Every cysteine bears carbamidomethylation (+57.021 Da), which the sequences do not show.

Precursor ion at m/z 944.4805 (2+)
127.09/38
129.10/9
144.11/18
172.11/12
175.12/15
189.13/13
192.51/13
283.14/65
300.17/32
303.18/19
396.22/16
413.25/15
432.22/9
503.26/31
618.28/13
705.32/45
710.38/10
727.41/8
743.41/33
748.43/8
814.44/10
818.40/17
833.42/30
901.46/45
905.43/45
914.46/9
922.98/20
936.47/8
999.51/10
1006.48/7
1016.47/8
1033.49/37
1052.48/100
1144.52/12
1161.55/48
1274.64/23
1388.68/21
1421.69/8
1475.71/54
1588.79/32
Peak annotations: 144.11 a1, 172.11 b1, 175.12 y1, 283.14 b2-NH3, 300.17 b2, 303.18 y2, 396.22 b3-NH3, 413.25 b3, 432.22 y3, 503.26 y4, 618.28 y5, 705.32 y6, 710.38 b6-NH3, 727.41 b6, 818.40 y7, 905.43 y8, 1016.47 y9-NH3, 1033.49 y9, 1144.52 y10-NH3, 1161.55 y10, 1274.64 y11, 1388.68 y12, 1475.71 y13, 1588.79 y14
Proposed peptide: [+43.0058]-KQISNLQQSISDAEQR
Reliability: 0.99
Close rivals: -
Modified residues: carbamylation on the N-terminus | Chemical formula: C76H130N26O30 | Calculated mass: 1886.9446 Da | Mass error: +1.0 ppm | Share of listed intensity explained: 63% | Source protein: Keratin, type II cytoskeletal 1 (KRT1, P04264) | Protein's organism: Homo sapiens

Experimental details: The biological material was derived from Homo sapiens. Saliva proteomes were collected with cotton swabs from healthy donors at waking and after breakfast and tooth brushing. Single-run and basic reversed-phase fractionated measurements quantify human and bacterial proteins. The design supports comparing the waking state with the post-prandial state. Recorded for this sample: material: saliva; clinical group: healthy; fraction: 8. Digestion protease: trypsin. MS2 fragmentation method: HCD.